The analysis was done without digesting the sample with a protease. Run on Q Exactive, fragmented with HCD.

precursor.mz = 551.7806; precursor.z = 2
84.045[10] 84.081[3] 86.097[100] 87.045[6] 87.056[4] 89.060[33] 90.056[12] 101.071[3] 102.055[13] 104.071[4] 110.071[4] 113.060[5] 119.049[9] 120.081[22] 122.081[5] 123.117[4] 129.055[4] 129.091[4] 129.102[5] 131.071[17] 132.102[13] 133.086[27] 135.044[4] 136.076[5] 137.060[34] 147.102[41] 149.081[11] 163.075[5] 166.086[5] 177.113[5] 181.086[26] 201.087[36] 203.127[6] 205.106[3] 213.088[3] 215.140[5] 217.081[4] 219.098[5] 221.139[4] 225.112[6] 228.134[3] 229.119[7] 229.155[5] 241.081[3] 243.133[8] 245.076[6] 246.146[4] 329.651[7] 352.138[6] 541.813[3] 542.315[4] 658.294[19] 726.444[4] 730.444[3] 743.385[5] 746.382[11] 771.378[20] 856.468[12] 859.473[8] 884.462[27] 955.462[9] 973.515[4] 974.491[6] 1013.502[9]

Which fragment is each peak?
a1 (84.045), imm(L/I) (86.097), imm(N) (87.056), y1 (90.056), imm(Q) (101.071), imm(E) (102.055), imm(F) (120.081), y2-H2O (201.087), a2 (213.088), y2 (219.098), b2 (241.081), b5 2+ (329.651), b5 (658.294), a6 (743.385), b6 (771.378), a7 (856.468), b7 (884.462), y8-H2O (973.515), y8-NH3 (974.491), b8 (1013.502)

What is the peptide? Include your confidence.
(pyro)-QEFNRLLEA (confidence 98%)